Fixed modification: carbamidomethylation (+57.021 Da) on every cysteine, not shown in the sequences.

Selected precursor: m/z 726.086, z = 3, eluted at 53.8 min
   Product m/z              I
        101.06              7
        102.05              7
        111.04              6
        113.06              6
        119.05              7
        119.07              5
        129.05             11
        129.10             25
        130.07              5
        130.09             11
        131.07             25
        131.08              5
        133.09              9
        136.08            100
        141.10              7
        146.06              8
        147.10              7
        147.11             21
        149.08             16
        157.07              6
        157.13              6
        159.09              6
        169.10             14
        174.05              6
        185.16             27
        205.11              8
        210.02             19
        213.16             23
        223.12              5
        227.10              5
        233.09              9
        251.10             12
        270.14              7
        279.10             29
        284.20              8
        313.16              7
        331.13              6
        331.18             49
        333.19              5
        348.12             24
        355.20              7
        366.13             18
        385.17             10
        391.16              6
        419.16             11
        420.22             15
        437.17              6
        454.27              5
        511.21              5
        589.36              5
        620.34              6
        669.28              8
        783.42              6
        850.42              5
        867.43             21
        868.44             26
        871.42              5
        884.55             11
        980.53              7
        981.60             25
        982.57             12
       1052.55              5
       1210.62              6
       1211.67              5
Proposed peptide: VLAEPEKVVTEPPVVTLLDK [very likely, 90%]
Molecular formula: C100H170N22O31 | Theoretical neutral mass: 2175.2402 Da | Intensity explained: 22% | Bond coverage: 7 of 19 | Species: Homo sapiens | Precursor neutral mass: 2175.236 Da | Order not shown by the fragments: V1-L2, E4-V9, T10-E11, P13-V15, T16-D19
Ion assignments:
185.16	a_2
981.60	y_9
129.10	y_1-H2O
213.16	b_2
147.11	y_1
982.57	y_18^2+
130.09	y_1-NH3
884.55	y_8
284.20	b_3
102.05	imm. E
1211.67	y_11
589.36	y_5

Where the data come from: Biological source: Homo sapiens. The sample: material: cultured cells incubated with human plasma; treatment: human plasma and biotin (TurboID proximity labeling); extract: streptavidin pull-down of biotinylated proteins. For digestion, trypsin was used. Fragmentation by HCD; spectra measured on Q Exactive.